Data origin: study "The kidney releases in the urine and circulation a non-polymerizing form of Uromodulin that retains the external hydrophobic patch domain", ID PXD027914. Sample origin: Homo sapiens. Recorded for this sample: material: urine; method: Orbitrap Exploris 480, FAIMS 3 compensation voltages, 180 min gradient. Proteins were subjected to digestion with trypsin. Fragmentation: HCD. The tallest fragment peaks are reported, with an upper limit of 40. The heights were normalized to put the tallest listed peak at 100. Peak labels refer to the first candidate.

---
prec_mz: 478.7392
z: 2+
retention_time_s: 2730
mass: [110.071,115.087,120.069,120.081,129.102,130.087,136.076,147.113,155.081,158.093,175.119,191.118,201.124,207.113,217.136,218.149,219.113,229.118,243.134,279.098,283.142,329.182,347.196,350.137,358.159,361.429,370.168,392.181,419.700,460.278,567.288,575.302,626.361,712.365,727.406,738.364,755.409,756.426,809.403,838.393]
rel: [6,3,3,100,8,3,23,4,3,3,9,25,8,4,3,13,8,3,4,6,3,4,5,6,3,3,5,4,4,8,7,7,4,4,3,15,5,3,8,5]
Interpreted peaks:
  147.11 y1
  218.15 y2
  347.20 y3
  460.28 y4
  575.30 y5
  738.36 y6
  809.40 y7
  219.11 b2
  129.10 y1-18
  130.09 y1-17
  201.12 y2-17
  329.18 y3-18
  191.12 a2
  229.12 int(DL)
  243.13 int(LE)
  279.10 int(YD)
  350.14 int(AYD)
  358.16 int(DLE)
  392.18 int(YDL)
  120.08 immonium F
  136.08 immonium Y
Peptide matches:
* FAYDLEAK (0.99)
Elemental formula: C45H65N9O14
Theoretical neutral mass: 955.4651 Da
Precursor mass error: -1.3 ppm
Intensity explained: 77%
Cleavages seen: 7 of 7
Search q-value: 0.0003
Peptide ends: one end was not made by the enzyme
Residues the ladder does not order: none